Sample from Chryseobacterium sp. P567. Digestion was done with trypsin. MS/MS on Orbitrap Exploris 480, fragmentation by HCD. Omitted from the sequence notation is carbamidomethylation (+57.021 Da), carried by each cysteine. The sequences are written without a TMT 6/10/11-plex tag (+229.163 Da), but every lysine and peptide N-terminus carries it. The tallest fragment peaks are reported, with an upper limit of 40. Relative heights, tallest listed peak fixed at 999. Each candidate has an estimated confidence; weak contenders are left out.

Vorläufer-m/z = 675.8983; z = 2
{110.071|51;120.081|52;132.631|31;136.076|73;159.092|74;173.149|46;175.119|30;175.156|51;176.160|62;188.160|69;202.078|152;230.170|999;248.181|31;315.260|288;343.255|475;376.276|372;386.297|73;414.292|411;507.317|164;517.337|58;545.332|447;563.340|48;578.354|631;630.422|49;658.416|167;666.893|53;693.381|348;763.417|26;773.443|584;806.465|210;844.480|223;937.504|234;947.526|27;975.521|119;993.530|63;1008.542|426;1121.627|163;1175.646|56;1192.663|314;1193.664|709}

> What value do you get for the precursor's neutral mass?
A neutral mass of 1349.782 Da follows from (m/z − 1.00728) × 2.

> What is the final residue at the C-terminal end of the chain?
Lysine, written K.

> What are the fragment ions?
376.28  y1 +K
507.32  y2 +M
578.35  y3 +A
693.38  y4 +D
806.47  y5 +I
937.50  y6 +M
1008.54  y7 +A
343.26  b1 +L
414.29  b2 +A
545.33  b3 +M
658.42  b4 +I
773.44  b5 +D
844.48  b6 +A
975.52  b7 +M
315.26  a1
386.30  a2
517.34  a3
630.42  a4
947.53  a7
666.89  precursor-18^2
230.17  whole tag

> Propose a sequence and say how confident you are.
LAMIDAMK
Certainty: 99%

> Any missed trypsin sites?
Count: 0.